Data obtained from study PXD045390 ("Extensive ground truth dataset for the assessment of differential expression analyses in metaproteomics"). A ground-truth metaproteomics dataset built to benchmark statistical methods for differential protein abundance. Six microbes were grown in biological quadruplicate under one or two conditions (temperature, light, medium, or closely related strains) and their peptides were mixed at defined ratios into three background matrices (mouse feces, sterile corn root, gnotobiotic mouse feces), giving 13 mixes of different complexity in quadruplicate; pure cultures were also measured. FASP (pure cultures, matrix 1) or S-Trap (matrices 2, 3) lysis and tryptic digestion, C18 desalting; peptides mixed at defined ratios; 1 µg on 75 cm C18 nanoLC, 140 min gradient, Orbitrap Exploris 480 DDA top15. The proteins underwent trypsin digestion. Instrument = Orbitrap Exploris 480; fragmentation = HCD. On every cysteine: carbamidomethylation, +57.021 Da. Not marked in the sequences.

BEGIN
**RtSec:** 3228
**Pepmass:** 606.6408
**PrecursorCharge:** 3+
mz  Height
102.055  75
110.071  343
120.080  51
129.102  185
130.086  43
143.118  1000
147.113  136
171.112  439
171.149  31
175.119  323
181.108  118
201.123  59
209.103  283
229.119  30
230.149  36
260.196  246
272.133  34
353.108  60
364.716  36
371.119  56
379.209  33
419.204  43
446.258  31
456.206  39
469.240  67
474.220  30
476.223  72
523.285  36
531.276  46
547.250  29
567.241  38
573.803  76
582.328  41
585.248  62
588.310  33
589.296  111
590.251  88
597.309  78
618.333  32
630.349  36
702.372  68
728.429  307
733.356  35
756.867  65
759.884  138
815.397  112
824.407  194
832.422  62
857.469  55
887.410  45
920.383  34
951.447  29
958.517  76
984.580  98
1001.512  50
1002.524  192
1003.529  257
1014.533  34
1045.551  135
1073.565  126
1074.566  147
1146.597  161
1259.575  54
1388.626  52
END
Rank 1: AVEN(deam)GSLTSTEPGKADIK
Match confidence: 0.99
Modifications: deamidation on N4
Molecular formula: C76H128N20O31
Mass error: -2.7 ppm
Explained intensity: 53%
Bonds covered: 12 of 17
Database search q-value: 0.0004
Ion assignments: 102.06 = immonium E; 129.10 = y1-H2O+; 130.09 = y1-NH3+; 143.12 = a2+; 147.11 = y1+; 171.11 = b2+; 201.12 = internal-SL; 229.12 = internal-VE; 260.20 = y2+; 364.72 = y7++; 446.26 = y4+; 469.24 = internal-PGKAD; 573.80 = y11++; 582.33 = internal-PGKADI; 630.35 = y12++; 702.37 = y14++; 728.43 = y7+; 759.88 = y15++; 815.40 = y16-H2O++; 824.41 = y16++; 857.47 = y8+; 958.52 = y9+; 1045.55 = y10+; 1146.60 = y11+